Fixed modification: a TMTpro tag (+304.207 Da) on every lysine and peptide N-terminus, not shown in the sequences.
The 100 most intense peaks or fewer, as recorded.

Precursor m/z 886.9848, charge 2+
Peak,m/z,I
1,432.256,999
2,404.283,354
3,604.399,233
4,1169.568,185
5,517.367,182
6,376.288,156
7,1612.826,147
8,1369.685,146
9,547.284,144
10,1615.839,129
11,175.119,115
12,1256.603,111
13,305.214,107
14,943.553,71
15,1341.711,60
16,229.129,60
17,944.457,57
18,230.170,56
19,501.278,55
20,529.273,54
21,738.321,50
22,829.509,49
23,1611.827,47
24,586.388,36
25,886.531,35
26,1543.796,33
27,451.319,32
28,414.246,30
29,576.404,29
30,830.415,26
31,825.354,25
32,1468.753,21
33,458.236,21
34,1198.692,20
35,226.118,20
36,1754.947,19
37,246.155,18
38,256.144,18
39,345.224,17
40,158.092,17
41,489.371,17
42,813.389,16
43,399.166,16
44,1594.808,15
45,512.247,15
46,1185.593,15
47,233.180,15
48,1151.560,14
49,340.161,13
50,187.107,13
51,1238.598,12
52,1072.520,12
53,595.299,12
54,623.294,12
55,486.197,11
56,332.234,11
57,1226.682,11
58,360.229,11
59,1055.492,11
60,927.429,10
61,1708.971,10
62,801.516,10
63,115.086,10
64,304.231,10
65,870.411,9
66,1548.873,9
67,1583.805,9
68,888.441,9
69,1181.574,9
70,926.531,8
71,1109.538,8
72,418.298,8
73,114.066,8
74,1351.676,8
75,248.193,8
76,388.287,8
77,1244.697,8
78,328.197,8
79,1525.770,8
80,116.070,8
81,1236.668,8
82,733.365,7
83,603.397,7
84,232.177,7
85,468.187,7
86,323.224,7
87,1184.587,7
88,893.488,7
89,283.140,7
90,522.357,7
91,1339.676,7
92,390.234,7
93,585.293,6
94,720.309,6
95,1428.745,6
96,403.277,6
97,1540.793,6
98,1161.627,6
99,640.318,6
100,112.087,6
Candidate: VLSPQGGPWDSVAR (prob. 99%)
Mods: only the fixed ones
Chemical formula: C73[13C]7H126N20[15N]2O23
Calculated mass: 1771.9542 Da
Matched intensity: 78%
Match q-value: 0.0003
Protein match: Advanced glycosylation end product-specific receptor (Ager, Q62151)
Location: 63-76
Neutral mass: 1771.955 Da
Matched peaks: y1 175.119 | y2 246.155 | y3 345.224 | y4 432.256 | y5 547.284 | y6 733.365 | y7 830.415 | y9 944.457 | y10 1072.520 | y11 1169.568 | y11^2 585.293 | y12 1256.603 | y13 1369.685 | b1 404.283 | b2 517.367 | b3 604.399 | b5 829.509 | b7 943.553 | b9 1226.682 | b10 1341.711 | b11 1428.745 | y1-NH3 158.092 | y2-NH3 229.129 | y3-NH3 328.197 | y4-H2O 414.246 | y5-H2O 529.273 | y7-NH3 813.389 | y8-NH3 870.411 | y9-NH3 927.429 | y10-NH3 1055.492 | y11-H2O 1151.560 | y12-H2O 1238.598 | y13-H2O 1351.676 | b3-H2O 586.388 | b7-NH3 926.531 | a1 376.288 | a2 489.371 | a3 576.404 | a5 801.516 | a9 1198.692 | SV internal 187.107 | PQ internal 226.118 | PQG internal 283.140 | PQGG internal 340.161 | PWD internal 399.166 | PWDS internal 486.197 | PQGGPW internal 623.294 | immonium R-NH3 112.087 | whole tag 305.214

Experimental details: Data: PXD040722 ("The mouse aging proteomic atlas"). Source species: Mus musculus. Conditions of this sample: strain: C57BL/6J; genotype: wild type; mixed in run: ages 6, 15, 24 and 30 months. The digesting enzyme was trypsin. Note that the instrument was Orbitrap Fusion Lumos.